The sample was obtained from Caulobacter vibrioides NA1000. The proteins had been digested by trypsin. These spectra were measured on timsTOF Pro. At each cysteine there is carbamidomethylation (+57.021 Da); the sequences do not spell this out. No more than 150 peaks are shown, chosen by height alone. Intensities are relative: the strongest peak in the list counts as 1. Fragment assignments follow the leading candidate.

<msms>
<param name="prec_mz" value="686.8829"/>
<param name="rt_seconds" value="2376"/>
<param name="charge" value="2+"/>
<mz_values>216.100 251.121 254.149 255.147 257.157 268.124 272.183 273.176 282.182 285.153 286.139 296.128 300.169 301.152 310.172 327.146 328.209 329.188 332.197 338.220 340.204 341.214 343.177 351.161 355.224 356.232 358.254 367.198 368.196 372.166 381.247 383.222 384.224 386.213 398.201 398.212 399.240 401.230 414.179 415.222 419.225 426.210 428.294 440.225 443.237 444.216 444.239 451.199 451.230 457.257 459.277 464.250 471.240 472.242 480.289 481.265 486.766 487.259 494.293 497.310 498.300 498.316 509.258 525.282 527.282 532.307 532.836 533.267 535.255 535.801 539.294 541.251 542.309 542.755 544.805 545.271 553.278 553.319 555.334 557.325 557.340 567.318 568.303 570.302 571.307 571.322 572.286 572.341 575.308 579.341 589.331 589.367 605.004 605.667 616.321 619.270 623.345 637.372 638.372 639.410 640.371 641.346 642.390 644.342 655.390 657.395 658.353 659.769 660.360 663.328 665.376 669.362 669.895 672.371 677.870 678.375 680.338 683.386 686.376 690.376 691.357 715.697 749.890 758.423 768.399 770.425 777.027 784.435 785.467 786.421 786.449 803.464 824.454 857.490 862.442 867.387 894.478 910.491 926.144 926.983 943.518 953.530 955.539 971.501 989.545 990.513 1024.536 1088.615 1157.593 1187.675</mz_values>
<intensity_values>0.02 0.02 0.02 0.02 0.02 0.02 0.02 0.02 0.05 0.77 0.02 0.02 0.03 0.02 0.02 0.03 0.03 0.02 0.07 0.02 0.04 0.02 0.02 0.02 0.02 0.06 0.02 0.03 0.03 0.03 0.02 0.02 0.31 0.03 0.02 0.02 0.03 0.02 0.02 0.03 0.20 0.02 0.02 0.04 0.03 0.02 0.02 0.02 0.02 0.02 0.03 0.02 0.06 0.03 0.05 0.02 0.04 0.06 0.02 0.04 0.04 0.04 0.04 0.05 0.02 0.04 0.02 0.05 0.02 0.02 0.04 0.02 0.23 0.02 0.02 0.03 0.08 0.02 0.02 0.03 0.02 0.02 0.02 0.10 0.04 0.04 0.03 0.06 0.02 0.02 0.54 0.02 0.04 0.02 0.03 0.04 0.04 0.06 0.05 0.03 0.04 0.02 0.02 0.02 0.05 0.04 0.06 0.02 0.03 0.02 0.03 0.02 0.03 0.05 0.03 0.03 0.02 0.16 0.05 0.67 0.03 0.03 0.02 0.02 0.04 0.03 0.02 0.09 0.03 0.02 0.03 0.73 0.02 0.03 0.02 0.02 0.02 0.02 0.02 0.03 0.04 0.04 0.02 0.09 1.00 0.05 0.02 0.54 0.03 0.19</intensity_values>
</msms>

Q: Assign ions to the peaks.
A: 332.20 (y4), 419.23 (y5), 532.31 (y6), 589.33 (y7), 690.38 (y8), 803.46 (y9), 989.55 (y10), 1088.62 (y11), 544.81 (y11(2+)), 1187.68 (y12), 285.15 (b3), 384.22 (b4), 570.30 (b5), 683.39 (b6), 784.44 (b7), 571.32 (y7-H2O), 672.37 (y8-H2O), 786.45 (y9-NH3), 486.77 (y10-NH3(2+)), 535.80 (y11-H2O(2+)), 268.12 (b3-NH3), 367.20 (b4-NH3), 553.28 (b5-NH3), 665.38 (b6-H2O), 1024.54 (b10-NH3), 257.16 (a3), 356.23 (a4), 542.31 (a5), 655.39 (a6), 677.87 (parent-H2O(2+)), 678.38 (parent-NH3(2+)), 300.17 (int(WL)), 399.24 (int(VWL)), 571.31 (b5 13C)

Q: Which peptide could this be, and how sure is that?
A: GQVVWLTGLSGAGK, probability 99%